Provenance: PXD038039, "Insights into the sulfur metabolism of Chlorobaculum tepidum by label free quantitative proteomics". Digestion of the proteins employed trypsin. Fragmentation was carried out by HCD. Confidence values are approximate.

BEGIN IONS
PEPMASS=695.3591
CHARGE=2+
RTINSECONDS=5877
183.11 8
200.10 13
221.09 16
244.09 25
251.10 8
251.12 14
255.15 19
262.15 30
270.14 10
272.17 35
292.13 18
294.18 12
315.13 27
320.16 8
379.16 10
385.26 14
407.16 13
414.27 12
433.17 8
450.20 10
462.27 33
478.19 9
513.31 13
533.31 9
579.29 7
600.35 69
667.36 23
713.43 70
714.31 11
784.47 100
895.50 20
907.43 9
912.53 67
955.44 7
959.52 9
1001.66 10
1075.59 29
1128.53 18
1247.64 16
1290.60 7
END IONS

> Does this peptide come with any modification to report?
No, none to report.

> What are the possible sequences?
AAGDYQALSQLPR
Chance of being right: 99%
Lower-ranked matches: none

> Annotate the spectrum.
m/z 272.17: y2
m/z 385.26: y3
m/z 513.31: y4
m/z 600.35: y5
m/z 713.43: y6
m/z 784.47: y7
m/z 912.53: y8
m/z 1075.59: y9
m/z 1247.64: y11
m/z 200.10: b3
m/z 315.13: b4
m/z 478.19: b5
m/z 255.15: y2-NH3
m/z 895.50: y8-NH3
m/z 450.20: a5
m/z 244.09: internal-AGD
m/z 292.13: internal-YQ
m/z 407.16: internal-DYQ

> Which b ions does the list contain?
b3, b4 and b5.

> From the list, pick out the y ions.
y2, y3, y4, y5, y6, y7, y8, y9 and y11.

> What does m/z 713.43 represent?
Identity of m/z 713.43: y6 - the last 6 residues (LSQLPR), charge 1+.